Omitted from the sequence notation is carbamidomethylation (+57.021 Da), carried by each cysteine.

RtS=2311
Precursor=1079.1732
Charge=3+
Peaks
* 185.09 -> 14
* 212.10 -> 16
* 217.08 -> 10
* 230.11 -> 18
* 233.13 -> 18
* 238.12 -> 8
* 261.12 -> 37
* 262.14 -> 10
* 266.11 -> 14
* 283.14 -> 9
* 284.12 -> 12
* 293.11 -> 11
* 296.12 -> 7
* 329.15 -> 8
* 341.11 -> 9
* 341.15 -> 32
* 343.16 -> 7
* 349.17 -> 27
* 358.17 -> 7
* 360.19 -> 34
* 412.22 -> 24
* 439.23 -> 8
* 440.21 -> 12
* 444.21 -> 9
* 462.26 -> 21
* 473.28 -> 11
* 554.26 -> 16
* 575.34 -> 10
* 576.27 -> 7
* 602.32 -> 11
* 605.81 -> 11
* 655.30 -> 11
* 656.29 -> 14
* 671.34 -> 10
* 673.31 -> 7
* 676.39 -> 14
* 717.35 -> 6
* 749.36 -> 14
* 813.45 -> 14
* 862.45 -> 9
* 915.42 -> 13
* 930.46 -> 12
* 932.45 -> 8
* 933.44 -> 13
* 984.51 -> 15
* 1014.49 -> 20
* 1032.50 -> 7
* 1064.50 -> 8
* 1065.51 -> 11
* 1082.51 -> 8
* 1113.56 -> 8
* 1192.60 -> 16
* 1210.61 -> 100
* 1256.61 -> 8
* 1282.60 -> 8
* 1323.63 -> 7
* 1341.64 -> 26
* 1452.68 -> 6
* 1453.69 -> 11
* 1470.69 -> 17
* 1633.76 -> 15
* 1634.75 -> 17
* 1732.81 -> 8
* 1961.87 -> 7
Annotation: 262.14 y2 +DK, 349.17 y3 +S, 462.26 y4 +I, 575.34 y5 +I, 676.39 y6 +T, 813.45 y7 +H, 984.51 y9 +GN, 1113.56 y10 +E, 1210.61 y11 +P, 605.81 y11²⁺, 1341.64 y12 +M, 1470.69 y13 +E, 1633.76 y14 +Y, 1732.81 y15 +V, 230.11 b2 +QT, 358.17 b4 +AG, 673.31 b7 +VDT, 933.44 b9 +PY, 1032.50 b10 +V, 1192.60 y11-H2O, 1323.63 y12-H2O, 1452.68 y13-H2O, 212.10 b2-H2O, 283.14 b3-H2O, 284.12 b3-NH3, 341.15 b4-NH3, 439.23 b5-H2O, 440.21 b5-NH3, 554.26 b6-H2O, 655.30 b7-H2O, 656.29 b7-NH3, 915.42 b9-H2O, 1014.49 b10-H2O, 1256.61 b12-H2O, 217.08 internal DT, 233.13 internal PY-CO, 261.12 internal PY, 293.11 internal YE, 329.15 internal DNV, 343.16 internal AGVD, 360.19 internal PYV, 473.28 internal PYVL, 602.32 internal PYVLE, 717.35 internal PYVLED, 1453.69 y13-H2O 13C, 1634.75 y14 13C
Best match: QTAGVDTPYVLEDNVYEMPEGNHTIISDK
Probability correct: 99%
Molecular formula: C140H215N35O51S
Calculated mass: 3234.5027 Da
Error: -1.5 ppm
Bond coverage: 18 of 28
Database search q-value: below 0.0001
Protein match: Hypothetical lipoprotein (Fjoh_0263, A5FNB9)
Position in protein: 181-209
Species: Flavobacterium johnsoniae

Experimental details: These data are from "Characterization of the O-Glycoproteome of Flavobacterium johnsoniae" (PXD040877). Taxonomy: Flavobacterium johnsoniae UW101. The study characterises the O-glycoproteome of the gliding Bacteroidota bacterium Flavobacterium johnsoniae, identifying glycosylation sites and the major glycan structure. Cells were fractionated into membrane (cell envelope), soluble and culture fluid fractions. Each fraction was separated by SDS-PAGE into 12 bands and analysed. Sample details: strain: UW101; extract: SDS-PAGE gel bands, trypsin digest. Protease: trypsin. Run on Orbitrap Fusion Lumos.